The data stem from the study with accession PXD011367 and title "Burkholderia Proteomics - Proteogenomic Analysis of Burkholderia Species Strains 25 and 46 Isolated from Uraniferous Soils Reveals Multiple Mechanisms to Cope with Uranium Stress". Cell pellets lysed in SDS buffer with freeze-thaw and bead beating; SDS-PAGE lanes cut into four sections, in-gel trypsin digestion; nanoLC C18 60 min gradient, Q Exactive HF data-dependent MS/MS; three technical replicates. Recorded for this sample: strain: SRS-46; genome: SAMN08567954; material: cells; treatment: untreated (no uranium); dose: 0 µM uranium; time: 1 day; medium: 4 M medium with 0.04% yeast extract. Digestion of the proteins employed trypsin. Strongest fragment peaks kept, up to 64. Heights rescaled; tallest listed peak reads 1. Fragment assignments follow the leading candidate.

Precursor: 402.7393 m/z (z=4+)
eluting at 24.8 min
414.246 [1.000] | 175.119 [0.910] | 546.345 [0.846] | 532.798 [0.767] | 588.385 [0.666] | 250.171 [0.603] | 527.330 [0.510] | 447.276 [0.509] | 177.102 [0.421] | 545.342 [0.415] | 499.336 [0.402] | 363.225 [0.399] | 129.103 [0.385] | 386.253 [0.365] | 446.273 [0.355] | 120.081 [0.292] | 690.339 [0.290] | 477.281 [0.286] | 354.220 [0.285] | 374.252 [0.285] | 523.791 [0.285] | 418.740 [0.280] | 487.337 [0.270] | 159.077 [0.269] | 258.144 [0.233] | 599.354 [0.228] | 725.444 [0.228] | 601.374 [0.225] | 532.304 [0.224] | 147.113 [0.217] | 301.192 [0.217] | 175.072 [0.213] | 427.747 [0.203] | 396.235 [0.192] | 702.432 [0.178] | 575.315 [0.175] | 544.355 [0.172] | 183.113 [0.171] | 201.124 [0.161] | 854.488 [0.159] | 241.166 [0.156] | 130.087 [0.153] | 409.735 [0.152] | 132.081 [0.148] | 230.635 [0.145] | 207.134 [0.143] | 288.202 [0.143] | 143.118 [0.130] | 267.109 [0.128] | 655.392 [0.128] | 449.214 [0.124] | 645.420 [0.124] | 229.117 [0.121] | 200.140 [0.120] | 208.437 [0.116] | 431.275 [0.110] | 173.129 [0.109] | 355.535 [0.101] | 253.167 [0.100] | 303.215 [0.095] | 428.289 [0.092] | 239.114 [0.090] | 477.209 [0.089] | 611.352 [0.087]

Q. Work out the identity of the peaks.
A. 175.119 is y1+ | 303.215 is y2+ | 374.252 is y3+ | 487.337 is y4+ | 588.385 is y5+ | 725.444 is y6+ | 363.225 is y6++ | 854.488 is y7+ | 427.747 is y7++ | 477.281 is y8++ | 414.246 is b4+ | 527.330 is b5+ | 655.392 is b6+ | 354.220 is y6-H2O++ | 418.740 is y7-H2O++ | 532.304 is y9-H2O++ | 532.798 is y9-NH3++ | 253.167 is b2-NH3+ | 396.235 is b4-H2O+ | 386.253 is a4+ | 499.336 is a5+ | 173.129 is internal SL-CO | 183.113 is internal SL-H2O | 200.140 is internal AK | 201.124 is internal SL | 229.117 is internal VE | 239.114 is internal HT | 258.144 is internal GSL | 267.109 is internal EH

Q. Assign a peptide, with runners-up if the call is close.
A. LRGSLQVEHTIAKR
P(correct): 0.99
Also possible: none found

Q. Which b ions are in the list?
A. b4, b5 and b6.